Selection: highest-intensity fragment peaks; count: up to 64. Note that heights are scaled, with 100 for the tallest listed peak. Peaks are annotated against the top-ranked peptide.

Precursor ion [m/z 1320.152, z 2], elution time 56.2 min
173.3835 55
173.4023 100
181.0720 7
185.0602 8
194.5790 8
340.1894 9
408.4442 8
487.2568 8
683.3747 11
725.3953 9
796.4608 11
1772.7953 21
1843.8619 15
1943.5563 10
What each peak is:
y_15 1772.7953
y_16 +A 1843.8619
b_3 +PIE 340.1894
b_4 +F 487.2568
b_6 +PV 683.3747
b_7 +I 796.4608
Proposed sequence: PIEFPVIAPSDAENMFDLLTYEK
Chance of being right: 60%
Other contenders: none of these, 40%

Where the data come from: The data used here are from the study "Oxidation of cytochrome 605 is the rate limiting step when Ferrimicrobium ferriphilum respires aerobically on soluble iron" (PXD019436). Sample source (organism): Ferrimicrobium acidiphilum DSM 19497. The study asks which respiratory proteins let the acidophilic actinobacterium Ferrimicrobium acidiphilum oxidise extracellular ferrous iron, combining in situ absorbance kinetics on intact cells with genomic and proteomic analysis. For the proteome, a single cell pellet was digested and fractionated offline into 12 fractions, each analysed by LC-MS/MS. Experimental condition: run type: fraction series; strain: DSM 19497; material: cells; fraction: basic reverse phase fraction 02. Enzyme used for proteolysis: trypsin. Spectra were acquired by HCD fragmentation; the instrument was Orbitrap Fusion.